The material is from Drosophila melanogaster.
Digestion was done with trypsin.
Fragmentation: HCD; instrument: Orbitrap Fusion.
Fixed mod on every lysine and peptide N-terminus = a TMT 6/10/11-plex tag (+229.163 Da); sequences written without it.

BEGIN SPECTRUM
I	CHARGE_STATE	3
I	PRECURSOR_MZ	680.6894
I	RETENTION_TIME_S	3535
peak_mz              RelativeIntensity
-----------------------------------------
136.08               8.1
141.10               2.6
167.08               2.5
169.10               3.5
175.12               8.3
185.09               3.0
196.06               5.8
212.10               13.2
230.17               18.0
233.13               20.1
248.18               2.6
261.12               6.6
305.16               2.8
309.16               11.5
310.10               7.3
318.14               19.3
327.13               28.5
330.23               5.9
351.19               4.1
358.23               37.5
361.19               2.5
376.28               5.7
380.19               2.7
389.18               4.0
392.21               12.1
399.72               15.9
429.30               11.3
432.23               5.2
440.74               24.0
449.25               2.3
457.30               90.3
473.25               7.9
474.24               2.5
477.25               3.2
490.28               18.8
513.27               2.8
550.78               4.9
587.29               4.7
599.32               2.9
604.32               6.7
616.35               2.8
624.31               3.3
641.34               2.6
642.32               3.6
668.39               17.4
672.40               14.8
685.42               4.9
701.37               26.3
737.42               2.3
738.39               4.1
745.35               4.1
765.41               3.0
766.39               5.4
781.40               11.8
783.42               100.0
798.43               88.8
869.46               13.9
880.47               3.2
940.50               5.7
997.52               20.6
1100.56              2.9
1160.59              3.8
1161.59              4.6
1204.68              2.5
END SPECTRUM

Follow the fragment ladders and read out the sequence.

Given a precursor m/z of 680.6894 and a charge of 3+, the neutral mass equals 2039.046 Da.

y fragments, read from the C-terminus, starting with one water and one proton (19.018):
y1 175.12: +156.10 = R
y? 490.28: +315.16 = a stretch of undetermined residues
y? 604.32: +114.04 = N
y? 701.37: +97.05 = P
y? 798.43: +97.06 = P
y? 869.46: +71.03 = A
y? 940.50: +71.04 = A
y? 997.52: +57.02 = G
y? 1160.59: +163.07 = Y
Final y -> MH+: 879.46 = a stretch of undetermined residues

Reading from the N-terminal end, the b series starts at a proton (1.007):
b1 358.23: +357.22 = Q with the terminal +229.16
b2 457.30: +99.07 = V
b4 668.39: +211.09 = a gap that may be N + P (this step gives no order)
b5 783.42: +115.03 = D
b6 880.47: +97.05 = P
b8 1100.56: +220.09 = a gap that may be G + Y (this step gives no order)

Partial sequence: QV{211.09}DPYGAAPPN{315.16}R.

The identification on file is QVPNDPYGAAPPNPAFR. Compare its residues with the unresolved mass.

The gap of 211.09 is PN, calculated 211.096.
The gap of 315.16 is PAF, calculated 315.158.
Peptide mass: 2039.043 Da (calculated).

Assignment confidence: high
Peak labels:
m/z 175.12: y1
m/z 490.28: y4
m/z 604.32: y5
m/z 701.37: y6
m/z 351.19: y6(2+)
m/z 798.43: y7
m/z 399.72: y7(2+)
m/z 869.46: y8
m/z 940.50: y9
m/z 997.52: y10
m/z 1160.59: y11
m/z 358.23: b1
m/z 457.30: b2
m/z 668.39: b4
m/z 783.42: b5
m/z 880.47: b6
m/z 1100.56: b8
m/z 305.16: y2-NH3
m/z 473.25: y4-NH3
m/z 587.29: y5-NH3
m/z 781.40: y7-NH3
m/z 765.41: b5-H2O
m/z 766.39: b5-NH3
m/z 330.23: a1
m/z 429.30: a2
m/z 141.10: internal AP-CO
m/z 169.10: internal AP
m/z 212.10: internal PN
m/z 233.13: internal PY-CO
m/z 261.12: internal PY
m/z 309.16: internal PPN
m/z 318.14: internal PYG
m/z 327.13: internal PND
m/z 380.19: internal APPN
m/z 389.18: internal PYGA
m/z 477.25: internal PPNPA
m/z 624.31: internal PPNPAF
m/z 136.08: immonium Y
m/z 230.17: tag ion
m/z 1161.59: y11 13C